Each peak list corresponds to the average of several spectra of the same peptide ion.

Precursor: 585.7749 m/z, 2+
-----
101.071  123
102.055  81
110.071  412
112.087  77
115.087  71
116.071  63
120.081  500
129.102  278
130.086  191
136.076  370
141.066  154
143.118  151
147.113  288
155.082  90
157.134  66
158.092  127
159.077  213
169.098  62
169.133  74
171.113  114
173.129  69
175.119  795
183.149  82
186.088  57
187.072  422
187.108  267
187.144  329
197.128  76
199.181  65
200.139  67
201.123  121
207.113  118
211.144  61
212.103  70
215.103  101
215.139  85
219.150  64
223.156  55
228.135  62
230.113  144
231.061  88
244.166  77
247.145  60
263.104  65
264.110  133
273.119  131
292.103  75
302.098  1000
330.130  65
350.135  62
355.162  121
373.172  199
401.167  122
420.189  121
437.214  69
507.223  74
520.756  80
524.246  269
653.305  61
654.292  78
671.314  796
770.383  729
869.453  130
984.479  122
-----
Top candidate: ADDVVFSFDR
Conf.: almost certain
Modified residues: none
Elemental formula: C52H75N13O18
Calculated monoisotopic mass: 1169.5353 Da
Share of listed intensity explained: 60%
Backbone bonds with an ion: 7 of 9
Protein's organism: Escherichia coli
Residues whose order the peaks leave open: A1-D2, F8-D9
Fragment annotation:
-----
101.071  123 (unknown)
102.055  81 (unknown)
110.071  412 (unknown)
112.087  77 (imm R-NH3)
115.087  71 (unknown)
116.071  63 (unknown)
120.081  500 (imm F)
129.102  278 (unknown)
130.086  191 (unknown)
136.076  370 (unknown)
141.066  154 (unknown)
143.118  151 (unknown)
147.113  288 (unknown)
155.082  90 (unknown)
157.134  66 (unknown)
158.092  127 (y1-NH3+)
159.077  213 (a2+)
169.098  62 (unknown)
169.133  74 (unknown)
171.113  114 (unknown)
173.129  69 (unknown)
175.119  795 (y1+)
183.149  82 (unknown)
186.088  57 (unknown)
187.072  422 (b2+)
187.108  267 (DV-CO internal)
187.144  329 (unknown)
197.128  76 (unknown)
199.181  65 (unknown)
200.139  67 (unknown)
201.123  121 (unknown)
207.113  118 (unknown)
211.144  61 (unknown)
212.103  70 (unknown)
215.103  101 (DV internal)
215.139  85 (unknown)
219.150  64 (VF-CO internal)
223.156  55 (unknown)
228.135  62 (unknown)
230.113  144 (unknown)
231.061  88 (DD internal)
244.166  77 (unknown)
247.145  60 (VF internal)
263.104  65 (FD internal)
264.110  133 (unknown)
273.119  131 (y2-NH3+)
292.103  75 (unknown)
302.098  1000 (b3+)
330.130  65 (DDV internal)
350.135  62 (SFD internal)
355.162  121 (unknown)
373.172  199 (a4+)
401.167  122 (b4+)
420.189  121 (y3-NH3+)
437.214  69 (y3+)
507.223  74 (y4-NH3+)
520.756  80 (unknown)
524.246  269 (y4+)
653.305  61 (y5-H2O+)
654.292  78 (y5-NH3+)
671.314  796 (y5+)
770.383  729 (y6+)
869.453  130 (y7+)
984.479  122 (y8+)
-----

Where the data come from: The sample was prepared from Escherichia coli. Fragmentation method: HCD.